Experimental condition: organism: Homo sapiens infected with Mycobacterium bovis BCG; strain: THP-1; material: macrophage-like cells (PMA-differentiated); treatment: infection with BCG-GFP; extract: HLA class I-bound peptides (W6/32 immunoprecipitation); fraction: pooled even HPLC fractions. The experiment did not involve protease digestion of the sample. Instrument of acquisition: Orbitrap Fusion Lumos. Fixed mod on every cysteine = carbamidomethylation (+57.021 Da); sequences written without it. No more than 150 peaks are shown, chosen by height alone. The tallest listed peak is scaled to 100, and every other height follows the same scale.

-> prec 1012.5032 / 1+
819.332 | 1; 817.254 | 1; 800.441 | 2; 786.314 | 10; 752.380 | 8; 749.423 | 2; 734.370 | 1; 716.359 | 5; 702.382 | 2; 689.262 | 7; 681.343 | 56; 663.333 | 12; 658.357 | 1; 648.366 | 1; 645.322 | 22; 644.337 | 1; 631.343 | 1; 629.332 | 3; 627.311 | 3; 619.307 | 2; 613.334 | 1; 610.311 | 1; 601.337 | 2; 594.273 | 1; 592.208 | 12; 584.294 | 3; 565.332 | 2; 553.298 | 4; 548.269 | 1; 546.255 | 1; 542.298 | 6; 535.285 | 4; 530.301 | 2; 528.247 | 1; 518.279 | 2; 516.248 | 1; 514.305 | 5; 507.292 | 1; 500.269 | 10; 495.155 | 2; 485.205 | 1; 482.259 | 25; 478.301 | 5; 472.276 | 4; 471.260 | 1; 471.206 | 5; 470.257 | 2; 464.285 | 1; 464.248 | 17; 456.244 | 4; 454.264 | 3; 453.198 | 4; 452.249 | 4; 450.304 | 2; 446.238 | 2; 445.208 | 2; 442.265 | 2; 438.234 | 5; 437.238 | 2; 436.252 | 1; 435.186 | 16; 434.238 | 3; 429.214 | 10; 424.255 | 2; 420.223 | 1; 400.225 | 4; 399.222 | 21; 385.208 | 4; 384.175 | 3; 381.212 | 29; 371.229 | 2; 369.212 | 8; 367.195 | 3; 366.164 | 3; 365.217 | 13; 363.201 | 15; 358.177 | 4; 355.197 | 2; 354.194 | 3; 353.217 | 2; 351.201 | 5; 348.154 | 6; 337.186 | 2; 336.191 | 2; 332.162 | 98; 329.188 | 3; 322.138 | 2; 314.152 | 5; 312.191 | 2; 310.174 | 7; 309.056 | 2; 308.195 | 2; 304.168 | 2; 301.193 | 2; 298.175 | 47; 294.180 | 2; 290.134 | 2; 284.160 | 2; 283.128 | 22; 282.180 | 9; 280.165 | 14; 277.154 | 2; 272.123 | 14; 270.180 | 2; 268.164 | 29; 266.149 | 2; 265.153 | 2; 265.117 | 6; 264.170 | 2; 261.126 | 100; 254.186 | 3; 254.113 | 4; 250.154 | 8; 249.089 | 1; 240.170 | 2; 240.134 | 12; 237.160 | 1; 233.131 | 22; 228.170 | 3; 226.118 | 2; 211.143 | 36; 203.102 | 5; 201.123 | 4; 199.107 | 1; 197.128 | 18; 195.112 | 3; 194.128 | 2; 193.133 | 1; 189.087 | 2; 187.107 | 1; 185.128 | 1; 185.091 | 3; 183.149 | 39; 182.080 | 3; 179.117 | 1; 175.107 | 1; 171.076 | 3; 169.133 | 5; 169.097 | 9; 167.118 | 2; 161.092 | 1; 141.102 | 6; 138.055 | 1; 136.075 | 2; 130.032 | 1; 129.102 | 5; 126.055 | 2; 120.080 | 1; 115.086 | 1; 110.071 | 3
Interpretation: M[Oxidation]LAPLSTTY
ID confidence: near certain, 99%
Formula: C45H73N9O15S | Calculated mass: 1011.4947 Da | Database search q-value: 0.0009
Assigned peaks: 136.08 is immonium Y, 182.08 is y1, 197.13 is b2-CH4SO, 233.13 is a2, 261.13 is b2, 265.12 is y2-H2O, 268.16 is b3-CH4SO, 272.12 is STT-H2O internal, 280.17 is PLS-H2O internal, 282.18 is LAP internal, 283.13 is y2, 290.13 is STT internal, 298.18 is PLS internal, 304.17 is a3, 332.16 is b3, 365.22 is b4-CH4SO, 366.16 is y3-H2O, 369.21 is APLS internal, 384.18 is y3, 399.22 is PLST internal, 400.23 is PLST internal 13C, 429.21 is b4, 453.20 is y4-H2O, 471.21 is y4, 478.30 is b5-CH4SO, 500.27 is PLSTT internal, 514.31 is a5, 542.30 is b5, 565.33 is b6-CH4SO, 584.29 is y5, 601.34 is a6, 629.33 is b6, 663.33 is y6-H2O, 681.34 is y6, 734.37 is y7-H2O, 752.38 is y7